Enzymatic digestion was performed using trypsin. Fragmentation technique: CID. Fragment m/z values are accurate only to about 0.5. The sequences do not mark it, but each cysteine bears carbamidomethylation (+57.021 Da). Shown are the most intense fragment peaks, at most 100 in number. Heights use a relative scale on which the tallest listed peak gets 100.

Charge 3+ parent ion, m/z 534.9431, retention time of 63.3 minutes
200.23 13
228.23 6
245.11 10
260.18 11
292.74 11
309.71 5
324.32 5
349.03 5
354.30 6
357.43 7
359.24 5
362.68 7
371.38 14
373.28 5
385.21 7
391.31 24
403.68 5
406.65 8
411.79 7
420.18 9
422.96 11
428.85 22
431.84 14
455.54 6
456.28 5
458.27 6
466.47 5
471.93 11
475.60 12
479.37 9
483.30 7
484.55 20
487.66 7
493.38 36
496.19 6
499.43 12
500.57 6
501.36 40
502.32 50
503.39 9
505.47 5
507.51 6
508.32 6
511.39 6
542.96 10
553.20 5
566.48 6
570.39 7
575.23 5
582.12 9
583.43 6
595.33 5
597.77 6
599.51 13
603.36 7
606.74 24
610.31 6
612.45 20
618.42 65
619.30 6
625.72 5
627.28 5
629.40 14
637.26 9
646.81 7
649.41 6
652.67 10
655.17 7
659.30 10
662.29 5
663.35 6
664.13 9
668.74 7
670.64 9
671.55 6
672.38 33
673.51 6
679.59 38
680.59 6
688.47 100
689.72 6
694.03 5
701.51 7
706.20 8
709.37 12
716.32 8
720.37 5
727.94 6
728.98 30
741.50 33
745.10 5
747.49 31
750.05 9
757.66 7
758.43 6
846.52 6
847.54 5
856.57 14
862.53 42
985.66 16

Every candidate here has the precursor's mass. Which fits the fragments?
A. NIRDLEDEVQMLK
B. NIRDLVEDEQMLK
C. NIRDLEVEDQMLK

Option: A; peptide: NIRDLEDEVQMLK.

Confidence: firm
Ion assignments:
688.47  y(11)++
618.42  y(5)
502.32  y(4)-NH3
862.53  y(7)
501.36  y(4)-H2O
679.59  y(11)-H2O++
493.38  b(8)++
672.38  b(11)++
741.50  b(6)
747.49  y(6)
728.98  b(12)++
391.31  y(3)
606.74  b(10)++
428.85  b(7)++
612.45  b(5)
484.55  b(8)-H2O++
985.66  b(8)
856.57  b(7)
431.84  y(7)++
371.38  b(6)++
200.23  a(2)
499.43  b(4)
260.18  y(2) or y(4)++
422.96  y(7)-H2O++
542.96  b(9)++
503.39  y(4)-NH3 M+1
228.23  b(2)
619.30  y(5) M+1
373.28  y(3)-H2O
745.10  y(12)++